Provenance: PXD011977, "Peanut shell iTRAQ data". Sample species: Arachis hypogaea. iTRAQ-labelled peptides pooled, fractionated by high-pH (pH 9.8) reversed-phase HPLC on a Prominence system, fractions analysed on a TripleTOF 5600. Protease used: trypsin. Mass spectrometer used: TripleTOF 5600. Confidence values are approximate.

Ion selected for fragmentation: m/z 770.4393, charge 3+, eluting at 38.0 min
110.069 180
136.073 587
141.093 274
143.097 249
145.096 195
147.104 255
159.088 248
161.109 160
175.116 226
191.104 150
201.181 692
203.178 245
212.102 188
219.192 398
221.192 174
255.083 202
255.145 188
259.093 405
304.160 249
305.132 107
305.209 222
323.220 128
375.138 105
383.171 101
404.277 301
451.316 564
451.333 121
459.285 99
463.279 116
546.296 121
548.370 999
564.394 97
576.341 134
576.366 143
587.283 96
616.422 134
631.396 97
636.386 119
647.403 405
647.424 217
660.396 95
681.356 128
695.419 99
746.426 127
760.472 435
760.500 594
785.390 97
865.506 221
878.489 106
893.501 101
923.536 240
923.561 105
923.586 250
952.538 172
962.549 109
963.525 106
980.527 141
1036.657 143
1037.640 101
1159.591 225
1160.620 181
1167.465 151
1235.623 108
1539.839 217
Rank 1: (+304.21)-TGLALYLLPGGASQDPK(+304.21)
Confidence: 0.99
Modifications: an iTRAQ 8-plex tag on the N-terminus and an iTRAQ 8-plex tag on K17; Precursor error: -12.6 ppm; Matched intensity: 30%; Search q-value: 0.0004; Protein match: Uncharacterized protein (Ahy_Scaffold1g106888, A0A444WSZ1); Position in protein: 577-593; Stretches of unproven order: P9-A12, S13-D15
Peaks accounted for: immonium Y = 136.073 | PGG internal = 212.102 | y1 = 451.316 | b2 = 463.279 | y2 = 548.370 | b3 = 576.366 | b4 = 647.403 | b5 = 760.500 | y5 = 878.489 | b6 = 923.561 | y16²⁺ = 952.538 | y9 = 1160.620